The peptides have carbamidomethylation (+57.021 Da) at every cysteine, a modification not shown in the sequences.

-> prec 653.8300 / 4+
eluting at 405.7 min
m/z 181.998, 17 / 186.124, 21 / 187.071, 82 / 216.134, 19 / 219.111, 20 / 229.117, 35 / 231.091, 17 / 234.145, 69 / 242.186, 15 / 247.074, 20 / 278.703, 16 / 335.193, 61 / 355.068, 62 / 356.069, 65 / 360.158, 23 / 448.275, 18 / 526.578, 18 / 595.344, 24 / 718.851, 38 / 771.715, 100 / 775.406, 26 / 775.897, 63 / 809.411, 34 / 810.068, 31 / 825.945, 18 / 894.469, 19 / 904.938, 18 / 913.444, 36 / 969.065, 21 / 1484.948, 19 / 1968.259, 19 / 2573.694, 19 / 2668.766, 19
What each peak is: 234.145: y2, 335.193: y3, 448.275: y4, 595.344: y5, 718.851: y13++, 775.406: y14++, 913.444: y16++, 771.715: y20+++, 809.411: y21+++, 187.071: b2, 216.134: y2-H2O, 904.938: y16-NH3++, 219.111: internal AF, 229.117: internal ID, 242.186: internal LK, 247.074: internal DM, 360.158: internal IDM
Best hit: DAIDMLKEFLGRDPDETAFLTSK
Confidence: high, 90%
Modifications: none
Elemental formula: C115H182N28O39S
Theoretical neutral mass: 2611.2840 Da
Precursor mass error: +2.6 ppm
Bond coverage: 9 of 22
Order not shown by the fragments: D1-A2, D4-K7, E8-F9, G11-A18, S22-K23

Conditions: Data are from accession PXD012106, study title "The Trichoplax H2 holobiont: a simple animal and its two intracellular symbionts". The analysed material came from Trichoplax sp. H2. Experimental condition: material: whole animals. The proteins had been digested by trypsin. The peptide ions were fragmented by HCD; the mass spectrometer was Q Exactive.